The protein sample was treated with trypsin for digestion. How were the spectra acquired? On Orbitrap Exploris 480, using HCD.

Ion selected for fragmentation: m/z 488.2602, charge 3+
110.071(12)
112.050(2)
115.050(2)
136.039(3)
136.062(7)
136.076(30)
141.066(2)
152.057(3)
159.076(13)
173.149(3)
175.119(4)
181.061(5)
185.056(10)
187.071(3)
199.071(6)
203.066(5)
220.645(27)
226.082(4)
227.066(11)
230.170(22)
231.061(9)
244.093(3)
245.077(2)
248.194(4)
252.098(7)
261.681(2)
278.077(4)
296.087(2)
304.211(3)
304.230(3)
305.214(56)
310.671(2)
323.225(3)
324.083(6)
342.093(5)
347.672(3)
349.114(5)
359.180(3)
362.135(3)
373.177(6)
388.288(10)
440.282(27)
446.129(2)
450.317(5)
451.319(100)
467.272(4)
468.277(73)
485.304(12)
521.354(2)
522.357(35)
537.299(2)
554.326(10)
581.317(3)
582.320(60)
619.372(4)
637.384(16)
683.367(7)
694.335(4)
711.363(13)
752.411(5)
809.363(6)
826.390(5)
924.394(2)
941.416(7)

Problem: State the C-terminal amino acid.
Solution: K = lysine.

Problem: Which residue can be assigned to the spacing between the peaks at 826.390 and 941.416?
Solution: Between the peaks lies a gap of 115.026, matching aspartate (D), for which the residue mass is 115.027.

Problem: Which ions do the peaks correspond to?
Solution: 451.319 is y1 +K(+304.21), 522.357 is y2 +A, 261.681 is y2++, 637.384 is y3 +D, 752.411 is y4 +D, 468.277 is b1 +(+304.21)-Y, 582.320 is b2 +N, 711.363 is b3 +E, 826.390 is b4 +D, 941.416 is b5 +D, 619.372 is y3-H2O, 694.335 is b3-NH3, 809.363 is b4-NH3, 924.394 is b5-NH3, 440.282 is a1, 554.326 is a2, 683.367 is a3, 159.076 is int(DA-CO), 187.071 is int(DA), 203.066 is int(DD-CO), 226.082 is int(NE-H2O), 227.066 is int(ED-H2O), 231.061 is int(DD), 244.093 is int(NE), 245.077 is int(ED), 136.076 is immonium Y, 305.214 is whole tag

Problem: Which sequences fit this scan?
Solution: (+304.21)-YNEDDAK(+304.21)
Reliability: 99%

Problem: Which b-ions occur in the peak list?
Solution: b1, b2, b3, b4 and b5.

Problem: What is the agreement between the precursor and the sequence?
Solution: Since the calculated m/z is 488.2605, the error works out to -0.6 ppm.

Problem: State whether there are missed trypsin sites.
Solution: Missed sites: 0.

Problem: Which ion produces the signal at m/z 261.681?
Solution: Peak m/z 261.681 -> y2++: the last 2 residues (AK), charge 2+.